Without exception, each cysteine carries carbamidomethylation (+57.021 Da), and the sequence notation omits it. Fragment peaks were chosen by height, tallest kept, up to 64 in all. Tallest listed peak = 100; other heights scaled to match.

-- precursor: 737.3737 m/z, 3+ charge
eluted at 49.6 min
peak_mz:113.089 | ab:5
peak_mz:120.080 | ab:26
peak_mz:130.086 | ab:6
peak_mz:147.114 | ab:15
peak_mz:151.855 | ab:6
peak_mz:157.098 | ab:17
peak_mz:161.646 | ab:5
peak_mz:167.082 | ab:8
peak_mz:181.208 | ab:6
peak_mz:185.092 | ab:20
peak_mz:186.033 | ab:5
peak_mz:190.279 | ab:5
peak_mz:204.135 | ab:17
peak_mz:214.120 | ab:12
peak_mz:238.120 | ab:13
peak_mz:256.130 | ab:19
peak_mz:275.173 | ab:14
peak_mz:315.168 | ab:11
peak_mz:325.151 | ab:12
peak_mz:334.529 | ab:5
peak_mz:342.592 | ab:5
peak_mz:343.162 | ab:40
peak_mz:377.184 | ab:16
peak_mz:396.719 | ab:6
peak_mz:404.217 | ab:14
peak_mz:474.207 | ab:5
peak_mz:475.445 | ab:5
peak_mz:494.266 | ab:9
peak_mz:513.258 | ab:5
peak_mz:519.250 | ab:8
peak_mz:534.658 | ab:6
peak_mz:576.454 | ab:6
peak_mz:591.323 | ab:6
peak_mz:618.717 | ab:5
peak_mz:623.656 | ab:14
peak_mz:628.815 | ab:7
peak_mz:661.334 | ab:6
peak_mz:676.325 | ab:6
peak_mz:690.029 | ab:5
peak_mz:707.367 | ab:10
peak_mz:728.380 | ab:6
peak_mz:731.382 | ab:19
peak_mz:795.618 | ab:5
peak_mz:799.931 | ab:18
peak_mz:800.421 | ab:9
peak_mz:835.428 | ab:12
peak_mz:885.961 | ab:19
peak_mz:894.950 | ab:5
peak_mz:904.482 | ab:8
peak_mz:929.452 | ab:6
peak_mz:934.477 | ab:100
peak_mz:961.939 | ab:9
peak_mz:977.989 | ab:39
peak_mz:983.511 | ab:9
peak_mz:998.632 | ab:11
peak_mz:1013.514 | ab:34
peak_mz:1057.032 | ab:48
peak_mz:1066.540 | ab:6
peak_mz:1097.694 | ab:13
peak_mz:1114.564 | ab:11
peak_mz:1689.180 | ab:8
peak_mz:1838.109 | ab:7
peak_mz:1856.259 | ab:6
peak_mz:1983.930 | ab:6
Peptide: PSASPGDAGEQAIRQILDEAGK
Confidence: 99%
Formula: C92H152N28O35
Monoisotopic mass: 2209.0975 Da
Precursor mass error: +0.8 ppm
Share of listed intensity explained: 61%
Bonds covered: 11 of 21
From protein: Vinculin (VCL, P18206)
Taxon: Homo sapiens
Measured neutral mass: 2209.099 Da
Identified fragments: 147.11 y1; 204.14 y2; 275.17 y3; 404.22 y4; 519.25 y5; 799.93 y15^2+; 885.96 y17^2+; 934.48 y18^2+; 977.99 y19^2+; 1013.51 y20^2+; 1057.03 y21^2+; 185.09 b2; 256.13 b3; 343.16 b4; 130.09 y1-NH3; 728.38 y7-NH3; 167.08 b2-H2O; 238.12 b3-H2O; 325.15 b4-H2O; 894.95 b18-H2O^2+; 157.10 a2; 315.17 a4; 731.38 p-H2O^3+

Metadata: The origin of the sample is Homo sapiens. Method used for fragmentation: HCD.